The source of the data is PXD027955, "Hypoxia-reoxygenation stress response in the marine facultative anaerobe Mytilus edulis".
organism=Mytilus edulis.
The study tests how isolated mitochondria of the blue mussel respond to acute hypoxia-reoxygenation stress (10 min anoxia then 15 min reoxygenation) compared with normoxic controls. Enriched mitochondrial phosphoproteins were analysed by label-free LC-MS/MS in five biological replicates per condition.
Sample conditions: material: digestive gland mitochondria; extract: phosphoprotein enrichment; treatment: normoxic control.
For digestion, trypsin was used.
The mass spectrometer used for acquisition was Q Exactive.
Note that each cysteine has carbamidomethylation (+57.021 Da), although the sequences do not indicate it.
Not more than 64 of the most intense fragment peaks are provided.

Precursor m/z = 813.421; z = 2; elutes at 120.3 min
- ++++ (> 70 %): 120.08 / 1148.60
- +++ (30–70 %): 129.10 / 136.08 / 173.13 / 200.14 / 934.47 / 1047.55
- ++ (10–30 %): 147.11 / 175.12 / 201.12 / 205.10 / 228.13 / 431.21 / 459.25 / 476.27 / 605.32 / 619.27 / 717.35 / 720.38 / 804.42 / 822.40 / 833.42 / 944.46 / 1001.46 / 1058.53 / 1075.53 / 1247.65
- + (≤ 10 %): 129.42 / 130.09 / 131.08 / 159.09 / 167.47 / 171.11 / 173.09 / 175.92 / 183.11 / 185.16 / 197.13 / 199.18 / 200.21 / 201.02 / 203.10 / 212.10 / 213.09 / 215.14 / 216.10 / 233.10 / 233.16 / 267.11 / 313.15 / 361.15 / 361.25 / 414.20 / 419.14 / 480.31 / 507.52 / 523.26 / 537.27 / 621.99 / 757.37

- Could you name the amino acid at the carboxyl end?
  The residue is lysine (K).

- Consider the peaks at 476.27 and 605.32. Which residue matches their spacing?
  Observed 129.05, residue mass 129.04, matched to glutamate (E).

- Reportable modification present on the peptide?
  None to report.

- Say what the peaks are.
  y1 (147.11); y3 (361.25); y4 (476.27); y5 (605.32); y7 (833.42); y8 (934.47); y9 (1047.55); y10 (1148.60); b2 (205.10); y1-H2O (129.10); y1-NH3 (130.09); b4-H2O (361.15); p-H2O^2 (804.42); internal-VT-CO (173.13); internal-VT-H2O (183.11); internal-TL-H2O (197.13); internal-VT (201.12); internal-TL (215.14); internal-TLTD (431.21); Imm-F (120.08)

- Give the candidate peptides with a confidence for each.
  {"FGSSVTLTDIEDTLK": "99%"}

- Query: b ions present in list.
  b2.

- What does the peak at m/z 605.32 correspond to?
  m/z 605.32 is y5: the last 5 residues (EDTLK), charge 1+.

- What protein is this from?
  XDH (MEDL_67192, A0A8S3VPG4), residues 126 to 140 (shared; other genes: 1).